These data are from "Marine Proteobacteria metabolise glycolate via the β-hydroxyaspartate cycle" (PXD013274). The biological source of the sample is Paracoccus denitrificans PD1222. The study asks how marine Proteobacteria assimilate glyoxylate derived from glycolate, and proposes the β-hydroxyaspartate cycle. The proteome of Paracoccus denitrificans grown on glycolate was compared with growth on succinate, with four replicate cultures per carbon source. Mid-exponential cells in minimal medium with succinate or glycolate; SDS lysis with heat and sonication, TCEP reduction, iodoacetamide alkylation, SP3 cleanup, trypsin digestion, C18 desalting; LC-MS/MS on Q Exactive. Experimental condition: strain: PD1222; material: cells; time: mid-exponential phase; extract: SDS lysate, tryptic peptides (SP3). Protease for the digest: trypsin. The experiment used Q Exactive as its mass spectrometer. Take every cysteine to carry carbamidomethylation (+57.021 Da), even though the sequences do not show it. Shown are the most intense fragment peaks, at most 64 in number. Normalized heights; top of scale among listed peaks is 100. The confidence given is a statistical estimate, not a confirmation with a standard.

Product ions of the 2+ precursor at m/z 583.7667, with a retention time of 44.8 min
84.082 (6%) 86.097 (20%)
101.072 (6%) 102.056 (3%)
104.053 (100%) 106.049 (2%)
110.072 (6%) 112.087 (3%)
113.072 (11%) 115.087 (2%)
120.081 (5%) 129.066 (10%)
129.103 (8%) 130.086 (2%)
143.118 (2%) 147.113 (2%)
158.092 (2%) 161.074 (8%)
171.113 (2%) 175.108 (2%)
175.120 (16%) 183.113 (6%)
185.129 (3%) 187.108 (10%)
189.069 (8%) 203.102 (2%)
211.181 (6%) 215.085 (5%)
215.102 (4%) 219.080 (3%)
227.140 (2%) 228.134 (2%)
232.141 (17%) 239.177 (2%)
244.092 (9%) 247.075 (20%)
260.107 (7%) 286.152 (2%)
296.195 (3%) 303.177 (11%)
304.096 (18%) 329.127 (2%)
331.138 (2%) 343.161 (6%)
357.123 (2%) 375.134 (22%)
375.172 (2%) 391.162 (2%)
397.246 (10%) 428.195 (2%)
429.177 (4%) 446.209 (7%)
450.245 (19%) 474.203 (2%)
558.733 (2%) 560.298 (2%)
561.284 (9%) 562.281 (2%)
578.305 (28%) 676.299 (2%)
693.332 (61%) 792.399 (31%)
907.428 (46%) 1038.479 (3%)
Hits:
- AGMDVDQFAGR (prob. 99%)
Precursor mass error: +0.2 ppm
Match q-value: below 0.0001
From protein: Methylmalonyl-CoA mutase (Pden_3681, A1B8A4)
Peak assignments: a2 (101.072), imm(M) (104.053), imm(R-NH3) (112.087), imm(F) (120.081), b2 (129.066), y1-NH3 (158.092), internal-GM-CO (161.074), y1 (175.120), internal-DV-CO (187.108), internal-GM (189.069), internal-DV (215.102), internal-MD-CO (219.080), y2 (232.141), internal-DQ (244.092), internal-MD (247.075), b3 (260.107), y3-NH3 (286.152), y3 (303.177), internal-GMD (304.096), internal-VDQ (343.161), b4-H2O (357.123), b4 (375.134), internal-DQF (391.162), a5 (446.209), y4 (450.245), b5 (474.203), y5-NH3 (561.284), y5 (578.305), y6 (693.332), y7 (792.399), y8 (907.428)